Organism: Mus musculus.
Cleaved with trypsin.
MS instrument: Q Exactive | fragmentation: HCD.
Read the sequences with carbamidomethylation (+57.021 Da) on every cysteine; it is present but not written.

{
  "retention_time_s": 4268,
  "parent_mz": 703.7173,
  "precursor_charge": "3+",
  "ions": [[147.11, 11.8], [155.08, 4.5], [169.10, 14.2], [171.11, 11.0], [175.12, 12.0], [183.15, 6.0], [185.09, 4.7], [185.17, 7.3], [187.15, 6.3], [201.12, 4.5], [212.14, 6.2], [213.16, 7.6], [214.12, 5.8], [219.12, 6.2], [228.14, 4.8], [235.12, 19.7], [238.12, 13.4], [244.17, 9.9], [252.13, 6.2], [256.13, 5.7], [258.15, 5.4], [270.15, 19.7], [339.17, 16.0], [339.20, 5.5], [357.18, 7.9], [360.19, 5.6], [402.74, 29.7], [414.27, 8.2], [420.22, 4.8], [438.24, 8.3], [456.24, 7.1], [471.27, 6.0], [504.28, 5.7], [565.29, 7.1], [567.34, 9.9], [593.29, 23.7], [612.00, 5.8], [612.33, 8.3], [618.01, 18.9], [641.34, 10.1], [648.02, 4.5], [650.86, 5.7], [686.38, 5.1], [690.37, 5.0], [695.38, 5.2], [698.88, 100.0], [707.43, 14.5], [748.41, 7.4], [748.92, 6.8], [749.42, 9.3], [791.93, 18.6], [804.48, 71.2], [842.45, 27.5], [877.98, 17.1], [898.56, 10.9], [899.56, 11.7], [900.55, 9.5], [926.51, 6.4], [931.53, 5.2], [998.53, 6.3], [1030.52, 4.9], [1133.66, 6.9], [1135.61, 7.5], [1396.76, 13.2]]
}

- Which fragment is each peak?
  175.12	y1
707.43	y7
804.48	y8
402.74	y8++
471.27	y9++
1396.76	y14
698.88	y14++
748.41	y15++
791.93	y16++
842.45	y17++
877.98	y18++
926.51	y19++
618.01	y19+++
998.53	y21++
171.11	b2
258.15	b3
690.37	y14-NH3++
695.38	b8-H2O
155.08	int(PG)
169.10	int(PA)
185.09	int(SP)
235.12	int(HP)
238.12	int(SPA-H2O)
252.13	int(PPG)
256.13	int(SPA)
270.15	int(PAT)
357.18	int(SPAT)
593.29	int(PGMGLH)

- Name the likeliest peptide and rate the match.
  LGSPATSVPGMGLHPPGPPLAR
Match probability: 99%